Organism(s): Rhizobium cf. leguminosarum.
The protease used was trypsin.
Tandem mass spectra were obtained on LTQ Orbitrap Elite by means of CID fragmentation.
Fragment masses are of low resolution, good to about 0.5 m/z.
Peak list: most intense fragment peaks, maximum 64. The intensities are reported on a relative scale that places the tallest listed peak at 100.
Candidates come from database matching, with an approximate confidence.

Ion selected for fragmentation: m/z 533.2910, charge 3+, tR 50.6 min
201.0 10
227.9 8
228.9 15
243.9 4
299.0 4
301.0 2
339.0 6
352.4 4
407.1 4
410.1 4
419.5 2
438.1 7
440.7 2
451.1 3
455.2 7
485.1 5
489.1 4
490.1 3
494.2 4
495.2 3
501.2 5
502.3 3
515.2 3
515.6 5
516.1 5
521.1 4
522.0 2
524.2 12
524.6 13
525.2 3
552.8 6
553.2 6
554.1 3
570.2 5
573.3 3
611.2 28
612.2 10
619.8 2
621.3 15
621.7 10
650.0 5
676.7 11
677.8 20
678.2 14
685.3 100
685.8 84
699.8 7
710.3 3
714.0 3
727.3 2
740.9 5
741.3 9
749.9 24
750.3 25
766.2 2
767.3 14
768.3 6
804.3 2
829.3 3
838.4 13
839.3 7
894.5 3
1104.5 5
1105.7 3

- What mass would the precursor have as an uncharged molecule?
  Taking the proton mass 1.00728 off the m/z and then multiplying by 3 gives 1596.851 Da.

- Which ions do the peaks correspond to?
  m/z 201.0: a2
m/z 494.2: b5
m/z 552.8: y10++
m/z 621.3: y11++
m/z 650.0: y12++
m/z 676.7: y13-H2O++
m/z 685.3: y13++
m/z 741.3: y14-H2O++ or y14-NH3++
m/z 750.3: y14++
m/z 894.5: y8
m/z 1104.5: y10
m/z 1105.7: y10 M+1

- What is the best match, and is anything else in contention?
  {"VEAGHPLASYAILEK": "99%"}

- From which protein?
  Metallophosphoesterase (A4U53_02785, A0A179BSL7, Rhizobium leguminosarum), residues 193 to 207 (not unique: other genes encoding it, 13).